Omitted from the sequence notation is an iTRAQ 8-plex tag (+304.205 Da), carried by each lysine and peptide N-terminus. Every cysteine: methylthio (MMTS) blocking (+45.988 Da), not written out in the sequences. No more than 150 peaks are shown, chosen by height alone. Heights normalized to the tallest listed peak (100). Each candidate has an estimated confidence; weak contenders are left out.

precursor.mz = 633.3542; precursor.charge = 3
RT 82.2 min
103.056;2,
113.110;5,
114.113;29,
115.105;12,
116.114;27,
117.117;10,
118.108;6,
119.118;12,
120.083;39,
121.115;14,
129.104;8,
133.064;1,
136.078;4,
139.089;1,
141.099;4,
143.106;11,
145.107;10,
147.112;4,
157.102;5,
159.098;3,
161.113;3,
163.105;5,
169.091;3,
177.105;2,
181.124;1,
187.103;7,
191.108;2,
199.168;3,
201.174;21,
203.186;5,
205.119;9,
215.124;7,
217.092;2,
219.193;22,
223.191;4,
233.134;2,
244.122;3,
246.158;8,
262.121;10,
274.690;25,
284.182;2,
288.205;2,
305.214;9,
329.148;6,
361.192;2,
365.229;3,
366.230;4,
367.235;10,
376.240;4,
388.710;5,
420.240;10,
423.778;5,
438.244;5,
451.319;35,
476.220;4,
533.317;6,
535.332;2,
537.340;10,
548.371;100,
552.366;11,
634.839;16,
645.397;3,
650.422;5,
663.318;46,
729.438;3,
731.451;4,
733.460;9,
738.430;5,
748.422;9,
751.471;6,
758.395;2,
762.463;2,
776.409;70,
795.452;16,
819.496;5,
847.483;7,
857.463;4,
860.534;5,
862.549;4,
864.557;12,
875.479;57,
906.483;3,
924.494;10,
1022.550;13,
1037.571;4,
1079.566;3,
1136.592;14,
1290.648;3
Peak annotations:
113.110,tag reporter
114.113,tag reporter
115.105,tag reporter
116.114,tag reporter
117.117,tag reporter
118.108,tag reporter
119.118,tag reporter
121.115,tag reporter
262.121,int FGG
274.690,y2 2+
305.214,whole tag
329.148,int GGVD
420.240,b1
451.319,y1
548.371,y2
663.318,b4
758.395,b5-H2O
762.463,y4
776.409,b5
819.496,y5
847.483,a6
857.463,b6-H2O
875.479,b6
1022.550,b7
1079.566,b8
1136.592,b9
Peptide: N[+0.9840]GGELVFGGVDPK (confidence 0.99)
Modifications: deamidation on N1 | Calculated mass: 1897.0407 Da | Cleavages seen: 9 of 12 | Neutral mass: 1897.041 Da | Stretches of unproven order: G2-E4, V10-D11

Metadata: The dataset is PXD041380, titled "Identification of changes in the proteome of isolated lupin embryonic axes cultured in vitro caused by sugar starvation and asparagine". Organisms in this study: Lupinus albus and Lupinus mutabilis. Recorded for this sample: material: embryonic axes; time: 96 h in vitro culture; medium: Heller medium. The digestion used trypsin. Acquired on Q Exactive.